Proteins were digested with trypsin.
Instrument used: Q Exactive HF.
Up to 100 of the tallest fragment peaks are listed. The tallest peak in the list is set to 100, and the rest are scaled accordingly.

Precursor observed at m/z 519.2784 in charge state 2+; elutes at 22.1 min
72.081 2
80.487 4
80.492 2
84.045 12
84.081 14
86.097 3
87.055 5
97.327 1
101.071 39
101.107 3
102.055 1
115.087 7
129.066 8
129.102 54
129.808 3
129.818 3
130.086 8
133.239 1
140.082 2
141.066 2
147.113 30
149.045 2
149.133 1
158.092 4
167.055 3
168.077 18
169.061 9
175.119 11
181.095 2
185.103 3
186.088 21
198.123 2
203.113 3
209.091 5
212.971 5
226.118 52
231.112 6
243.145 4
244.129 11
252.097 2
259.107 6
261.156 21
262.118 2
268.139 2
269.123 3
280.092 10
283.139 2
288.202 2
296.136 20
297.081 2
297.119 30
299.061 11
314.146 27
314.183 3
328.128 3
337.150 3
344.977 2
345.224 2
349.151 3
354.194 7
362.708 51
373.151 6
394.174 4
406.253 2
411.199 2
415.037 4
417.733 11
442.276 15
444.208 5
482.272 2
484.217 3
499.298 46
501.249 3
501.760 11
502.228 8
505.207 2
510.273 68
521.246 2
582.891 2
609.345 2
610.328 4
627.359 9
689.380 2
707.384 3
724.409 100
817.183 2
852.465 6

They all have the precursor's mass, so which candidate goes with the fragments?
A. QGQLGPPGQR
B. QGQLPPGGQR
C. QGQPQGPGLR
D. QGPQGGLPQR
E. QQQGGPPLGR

Option C. b and y ion matches: 6 for A, 6 for B, 13 for C, 7 for D and 3 for E.

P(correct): 0.99
Labelled peaks: 175.119 [y_1]; 288.202 [y_2]; 345.224 [y_3]; 442.276 [y_4]; 499.298 [y_5]; 627.359 [y_6]; 314.183 [y_6²⁺]; 724.409 [y_7]; 362.708 [y_7²⁺]; 852.465 [y_8]; 186.088 [b_2]; 314.146 [b_3]; 411.199 [b_4]; 482.272 [y_5-NH3]; 610.328 [y_6-NH3]; 707.384 [y_7-NH3]; 354.194 [y_7-NH3²⁺]; 168.077 [b_2-H2O]; 169.061 [b_2-NH3]; 296.136 [b_3-H2O]; 297.119 [b_3-NH3]; 394.174 [b_4-NH3]; 521.246 [b_5-H2O]; 101.071 [a_1]; 158.092 [a_2]; 510.273 [parent-H2O²⁺]; 198.123 [internal QP-CO]; 226.118 [internal QP]; 283.139 [internal GQP]; 84.045 [Q-NH3 immonium]; 86.097 [L/I immonium]